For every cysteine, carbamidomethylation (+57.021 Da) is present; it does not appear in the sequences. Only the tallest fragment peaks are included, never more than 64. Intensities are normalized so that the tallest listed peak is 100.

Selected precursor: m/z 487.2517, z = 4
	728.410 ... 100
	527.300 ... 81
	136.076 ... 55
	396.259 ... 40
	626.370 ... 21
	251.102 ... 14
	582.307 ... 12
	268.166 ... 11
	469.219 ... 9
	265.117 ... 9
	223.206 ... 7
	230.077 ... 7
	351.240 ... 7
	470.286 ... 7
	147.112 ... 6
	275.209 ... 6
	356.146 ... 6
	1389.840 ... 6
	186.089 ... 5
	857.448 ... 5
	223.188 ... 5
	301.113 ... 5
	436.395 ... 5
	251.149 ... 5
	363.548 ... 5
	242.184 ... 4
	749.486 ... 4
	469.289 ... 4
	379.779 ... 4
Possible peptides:
1) KGPLMVANDYEPSFHLK, 0.90
PTMs: none; Elemental formula: C89H136N22O25S; Error: +0.5 ppm; Backbone bonds with an ion: 6 of 16; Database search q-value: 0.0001; From protein: Putative 2-hydroxy-3-oxopropionate reductase (garR, A0A060HIX3); Residues: 231-247; Taxon: Nitrososphaera viennensis; Measured neutral mass: 1944.978 Da
Assignments: y6 at 728.410; b5 at 527.300; imm(Y) at 136.076; b4 at 396.259; b6 at 626.370; internal-GPL at 268.166; internal-PSFH at 469.219; internal-ND at 230.077; y1 at 147.112; internal-AN at 186.089; y7 at 857.448; internal-AND at 301.113; internal-HL at 251.149; y2-H2O at 242.184

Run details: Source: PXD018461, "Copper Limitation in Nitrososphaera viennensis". Organism: Nitrososphaera viennensis EN76. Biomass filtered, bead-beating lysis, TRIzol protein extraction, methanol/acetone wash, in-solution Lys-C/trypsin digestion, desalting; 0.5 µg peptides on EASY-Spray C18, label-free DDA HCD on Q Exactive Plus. Sample details: strain: EN76; material: cells; treatment: copper limitation (TETA chelator); time: 13 days; extract: TRIzol protein extract. Proteins were digested with trypsin. Acquisition was done on Q Exactive Plus. These are deconvoluted peaks, so an ion of higher charge, the precursor included, can appear at its 1+ m/z.